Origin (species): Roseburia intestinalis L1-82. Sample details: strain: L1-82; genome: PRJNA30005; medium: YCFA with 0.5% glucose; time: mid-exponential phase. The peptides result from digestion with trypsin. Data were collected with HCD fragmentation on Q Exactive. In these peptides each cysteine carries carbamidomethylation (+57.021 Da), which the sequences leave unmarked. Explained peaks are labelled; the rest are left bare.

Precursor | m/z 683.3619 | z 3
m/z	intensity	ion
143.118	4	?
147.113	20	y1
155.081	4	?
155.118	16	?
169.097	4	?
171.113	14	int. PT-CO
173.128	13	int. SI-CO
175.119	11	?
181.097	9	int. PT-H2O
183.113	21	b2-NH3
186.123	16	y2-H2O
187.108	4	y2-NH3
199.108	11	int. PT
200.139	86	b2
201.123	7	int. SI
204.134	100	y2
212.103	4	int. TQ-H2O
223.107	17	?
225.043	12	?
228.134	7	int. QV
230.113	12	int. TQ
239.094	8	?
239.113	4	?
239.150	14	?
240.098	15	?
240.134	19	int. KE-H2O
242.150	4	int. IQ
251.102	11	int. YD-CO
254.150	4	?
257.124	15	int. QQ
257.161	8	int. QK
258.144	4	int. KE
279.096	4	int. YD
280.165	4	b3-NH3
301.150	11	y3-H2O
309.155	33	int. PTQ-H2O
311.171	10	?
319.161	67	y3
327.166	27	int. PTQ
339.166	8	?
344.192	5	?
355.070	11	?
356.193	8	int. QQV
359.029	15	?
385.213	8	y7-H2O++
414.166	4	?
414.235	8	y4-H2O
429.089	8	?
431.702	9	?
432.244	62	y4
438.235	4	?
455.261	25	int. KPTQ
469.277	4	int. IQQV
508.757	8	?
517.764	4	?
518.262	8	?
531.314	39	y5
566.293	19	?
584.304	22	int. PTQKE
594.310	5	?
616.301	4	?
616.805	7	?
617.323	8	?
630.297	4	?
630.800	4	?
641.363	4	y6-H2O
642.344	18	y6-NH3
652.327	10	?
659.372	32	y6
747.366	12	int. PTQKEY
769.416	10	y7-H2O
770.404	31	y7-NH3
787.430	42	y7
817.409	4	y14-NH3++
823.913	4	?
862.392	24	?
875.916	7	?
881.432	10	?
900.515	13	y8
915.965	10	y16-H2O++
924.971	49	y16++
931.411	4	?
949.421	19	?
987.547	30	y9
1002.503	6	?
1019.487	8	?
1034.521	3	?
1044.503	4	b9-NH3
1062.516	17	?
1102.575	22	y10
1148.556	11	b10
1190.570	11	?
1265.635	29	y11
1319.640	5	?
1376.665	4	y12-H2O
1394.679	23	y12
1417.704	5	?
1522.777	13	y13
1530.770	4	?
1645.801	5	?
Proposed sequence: AKPTQKEYDSIQQVLDGK
Probability correct: 99%
Lower-ranked matches: none in contention
Modifications: none
Elemental formula: C89H146N24O31
Explained intensity: 73%
Bonds covered: 14 of 17
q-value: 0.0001
Precursor neutral mass: 2047.064 Da